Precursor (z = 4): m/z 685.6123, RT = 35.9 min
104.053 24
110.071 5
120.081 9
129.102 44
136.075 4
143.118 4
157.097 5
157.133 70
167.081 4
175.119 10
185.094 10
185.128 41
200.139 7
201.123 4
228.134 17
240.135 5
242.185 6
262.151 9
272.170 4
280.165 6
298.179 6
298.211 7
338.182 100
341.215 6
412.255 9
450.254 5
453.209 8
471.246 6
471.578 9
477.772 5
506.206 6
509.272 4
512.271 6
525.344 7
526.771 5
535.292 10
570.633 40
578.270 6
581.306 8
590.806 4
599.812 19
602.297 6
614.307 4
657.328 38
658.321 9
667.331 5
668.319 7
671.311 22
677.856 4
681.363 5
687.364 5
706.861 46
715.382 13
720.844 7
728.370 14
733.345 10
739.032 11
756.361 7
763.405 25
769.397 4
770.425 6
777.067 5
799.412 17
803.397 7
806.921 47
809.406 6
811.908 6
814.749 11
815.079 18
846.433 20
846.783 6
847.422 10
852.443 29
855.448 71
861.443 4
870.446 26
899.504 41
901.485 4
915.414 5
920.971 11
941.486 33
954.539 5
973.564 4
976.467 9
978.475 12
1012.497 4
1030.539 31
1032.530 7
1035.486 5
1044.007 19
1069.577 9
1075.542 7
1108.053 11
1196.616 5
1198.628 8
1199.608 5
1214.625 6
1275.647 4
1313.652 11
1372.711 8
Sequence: ALLNLKMDMPSLVDEKAAAFKDYR
Chance of being right: 99%
Modifications: none
Formula: C122H199N31O36S2
Bonds covered: 22 of 23
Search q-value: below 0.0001
From protein: Thioredoxin domain-containing protein (Amuc_1635, B2UM11)
Organism: Akkermansia muciniphila
Stretches of unproven order: A1-L2
What each peak is:
mz,ion
104.053,Imm-M
120.081,Imm-F
136.075,Imm-Y
157.097,internal PS-CO
157.133,a2
167.081,internal PS-H2O
175.119,y1
185.094,internal PS
185.128,b2
200.139,internal KA
201.123,internal SL
228.134,internal LN
242.185,internal LK
298.211,b3
338.182,y2
412.255,b4
450.254,b8(2+)
453.209,y3
471.246,y8(2+)
471.578,y12(3+)
506.206,internal KMDM
509.272,y13(3+)
512.271,internal PSLVD
525.344,b5
526.771,y9-NH3(2+)
535.292,y9(2+)
570.633,y15(3+)
581.306,y4
590.806,y10-H2O(2+)
599.812,y10(2+)
614.307,y16(3+)
657.328,y11(2+)
681.363,precursor-NH3(4+)
706.861,y12(2+)
728.370,y5
739.032,y19(3+)
763.405,y13(2+)
799.412,y6
806.921,y14(2+)
814.749,y21(3+)
815.079,y21(3+) M+1
846.433,y15-H2O(2+)
852.443,y22(3+)
855.448,y15(2+)
870.446,y7
899.504,b8
920.971,y16(2+)
941.486,y8
978.475,y17(2+)
1030.539,b9
1035.486,y18-NH3(2+)
1044.007,y18(2+)
1069.577,y9
1108.053,y19(2+)
1196.616,b11-H2O
1198.628,y10
1214.625,b11
1313.652,y11

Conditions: The origin of the sample is Akkermansia muciniphila ATCC BAA-835. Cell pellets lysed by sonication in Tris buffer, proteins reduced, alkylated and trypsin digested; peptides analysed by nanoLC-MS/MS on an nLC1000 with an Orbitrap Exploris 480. Sample conditions: strain: MucT (ATCC BAA-835); material: cells; medium: basal medium; treatment: vehicle control; time: 21 h. Digestion was done with trypsin. The instrument in this experiment was Orbitrap Exploris 480; ions were fragmented by HCD.